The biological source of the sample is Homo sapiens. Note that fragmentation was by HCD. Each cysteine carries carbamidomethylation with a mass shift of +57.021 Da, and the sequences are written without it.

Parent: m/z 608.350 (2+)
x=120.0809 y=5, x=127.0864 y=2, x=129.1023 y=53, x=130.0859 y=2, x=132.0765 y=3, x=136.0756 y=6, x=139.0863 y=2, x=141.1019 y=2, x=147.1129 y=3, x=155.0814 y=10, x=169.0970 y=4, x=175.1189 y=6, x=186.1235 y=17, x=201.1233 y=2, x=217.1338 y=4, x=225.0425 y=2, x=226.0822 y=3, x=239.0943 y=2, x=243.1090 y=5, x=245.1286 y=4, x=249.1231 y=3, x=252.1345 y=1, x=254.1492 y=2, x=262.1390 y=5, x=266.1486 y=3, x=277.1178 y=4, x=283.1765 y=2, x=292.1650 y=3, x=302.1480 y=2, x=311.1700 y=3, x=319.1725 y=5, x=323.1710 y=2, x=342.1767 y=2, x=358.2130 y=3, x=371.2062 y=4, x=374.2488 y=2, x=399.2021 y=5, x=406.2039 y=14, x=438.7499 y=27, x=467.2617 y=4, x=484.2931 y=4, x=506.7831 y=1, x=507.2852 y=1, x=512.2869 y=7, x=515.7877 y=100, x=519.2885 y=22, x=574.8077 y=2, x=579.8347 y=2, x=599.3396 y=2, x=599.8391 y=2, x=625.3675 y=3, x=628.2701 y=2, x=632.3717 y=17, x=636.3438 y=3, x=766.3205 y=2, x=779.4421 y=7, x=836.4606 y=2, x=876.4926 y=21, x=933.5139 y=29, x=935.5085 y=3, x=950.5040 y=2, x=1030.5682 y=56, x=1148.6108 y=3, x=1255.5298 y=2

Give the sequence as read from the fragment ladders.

For the precursor at m/z 608.350 in charge state 2+, the neutral mass is 1214.685 Da.

y series, read from the C-terminus, beginning at water plus a proton (19.018):
y1 175.1189: +156.1011 = R
y3 319.1725: +144.0536 = a gap, perhaps G + S
y4 406.2039: +87.0314 = S
y5 519.2885: +113.0846 = L/I
y6 632.3717: +113.0832 = L/I
y7 779.4421: +147.0704 = F
y8 876.4926: +97.0505 = P
y9 933.5139: +57.0213 = G
y10 1030.5682: +97.0543 = P
Intact peptide (MH+) less the final y ion: 185.12 = a gap, perhaps G + K

From a start of one proton (1.007), the b ions read from the N-terminal end:
b2 186.1235: +185.1162 = a gap, perhaps G + K
b3 283.1765: +97.0530 = P

From these steps alone: [185.1162 Da]PGPFLLS[144.0536 Da]R. Read L as L or I.

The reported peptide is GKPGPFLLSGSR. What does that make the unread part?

- GK: calculated 185.116, observed 185.1162
- GS: calculated 144.053, observed 144.0536
Whole peptide: calculated 1214.677 Da, measured 1214.685.

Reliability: 90%
Labelled peaks: 120.0809 [F immonium], 127.0864 [int(PG-CO)], 155.0814 [int(PG)], 169.0970 [b2-NH3], 175.1189 [y1], 186.1235 [b2], 201.1233 [int(LS)], 217.1338 [int(PF-CO)], 245.1286 [int(PF)], 252.1345 [int(PGP)], 266.1486 [b3-NH3], 283.1765 [b3], 302.1480 [y3-NH3], 319.1725 [y3], 323.1710 [b4-NH3], 358.2130 [int(PFL)], 399.2021 [int(PGPF)], 406.2039 [y4], 438.7499 [y8^2], 467.2617 [y9^2], 506.7831 [y10-H2O^2], 507.2852 [y10-H2O^2 iso1], 512.2869 [b11-H2O^2], 515.7877 [y10^2], 519.2885 [y5], 579.8347 [y11^2], 599.3396 [p-H2O^2], 599.8391 [p-H2O^2 iso1], 625.3675 [int(PGPFLL)], 632.3717 [y6], 779.4421 [y7], 876.4926 [y8], 933.5139 [y9], 1030.5682 [y10]